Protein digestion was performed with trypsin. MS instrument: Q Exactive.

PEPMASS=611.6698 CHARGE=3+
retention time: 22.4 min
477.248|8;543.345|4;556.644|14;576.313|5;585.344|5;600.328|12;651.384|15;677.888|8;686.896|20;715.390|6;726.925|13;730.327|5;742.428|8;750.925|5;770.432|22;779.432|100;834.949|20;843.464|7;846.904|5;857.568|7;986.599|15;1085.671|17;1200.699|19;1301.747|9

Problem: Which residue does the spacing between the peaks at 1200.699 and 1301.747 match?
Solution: The interval measures 101.048 and matches threonine (T), residue mass 101.048.

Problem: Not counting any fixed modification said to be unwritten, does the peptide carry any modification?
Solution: The answer is no.

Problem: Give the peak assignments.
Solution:
y(7) 857.568
y(8) 986.599
y(9) 1085.671
y(9)++ 543.345
y(10) 1200.699
y(11) 1301.747
y(11)++ 651.384
y(12)++ 686.896
y(13)++ 750.925
y(14)++ 779.432
y(15)++ 843.464
y(12)-H2O++ 677.888
y(14)-H2O++ 770.432
b(7)-H2O 730.327
b(15)-H2O++ 834.949

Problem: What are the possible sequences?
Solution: FQGQATDVEIARKEIK (firm, 99%)

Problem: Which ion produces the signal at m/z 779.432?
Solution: m/z 779.432 is labelled y(14)++, which refers to the last 14 residues (GQATDVEIARKEIK), charge 2+.

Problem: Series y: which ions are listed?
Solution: y7, y8, y9, y10, y11, y12, y13, y14 and y15.

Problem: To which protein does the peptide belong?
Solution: ATP-dependent Clp protease proteolytic subunit-related protein 4, chloroplastic (CLPR4, Q8LB10), residues 223 to 238.

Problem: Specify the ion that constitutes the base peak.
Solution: For m/z 779.432, the assignment is y(14)++: the last 14 residues (GQATDVEIARKEIK), charge 2+.